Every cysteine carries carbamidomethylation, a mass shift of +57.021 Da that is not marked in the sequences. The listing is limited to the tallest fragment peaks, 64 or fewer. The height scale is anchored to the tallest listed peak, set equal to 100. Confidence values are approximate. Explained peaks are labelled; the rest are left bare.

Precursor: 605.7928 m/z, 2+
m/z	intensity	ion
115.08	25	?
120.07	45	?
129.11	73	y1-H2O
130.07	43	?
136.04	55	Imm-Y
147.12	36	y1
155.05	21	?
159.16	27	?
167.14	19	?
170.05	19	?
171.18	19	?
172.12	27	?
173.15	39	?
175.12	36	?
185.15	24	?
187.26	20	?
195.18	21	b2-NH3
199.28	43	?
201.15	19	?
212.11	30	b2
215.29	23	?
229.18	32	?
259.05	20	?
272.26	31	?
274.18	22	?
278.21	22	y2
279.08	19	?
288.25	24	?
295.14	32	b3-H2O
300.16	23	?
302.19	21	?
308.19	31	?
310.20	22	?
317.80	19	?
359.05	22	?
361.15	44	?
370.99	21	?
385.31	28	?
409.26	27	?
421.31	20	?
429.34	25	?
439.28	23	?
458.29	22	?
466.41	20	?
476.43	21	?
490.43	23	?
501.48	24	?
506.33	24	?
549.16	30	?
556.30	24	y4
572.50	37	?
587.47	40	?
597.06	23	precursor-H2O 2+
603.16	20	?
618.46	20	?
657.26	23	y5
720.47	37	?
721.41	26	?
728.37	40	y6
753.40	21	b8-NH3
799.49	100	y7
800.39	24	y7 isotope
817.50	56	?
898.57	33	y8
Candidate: NPTVAATDYMK, probability 99%
Modified residues: none; Matched intensity: 30%; Cleavages seen: 8 of 10; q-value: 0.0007; From protein: Pyruvate dehydrogenase E1 component (aceE, P57301); Stretches of unproven order: N1-P2, D8-Y9

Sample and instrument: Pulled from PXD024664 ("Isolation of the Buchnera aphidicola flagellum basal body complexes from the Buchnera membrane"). The sample material stems from Buchnera aphidicola str. APS (Acyrthosiphon pisum). The proteins were cleaved with trypsin. The mass spectrometer was Orbitrap Fusion. MS2 resolution: low (0.5 m/z tolerance).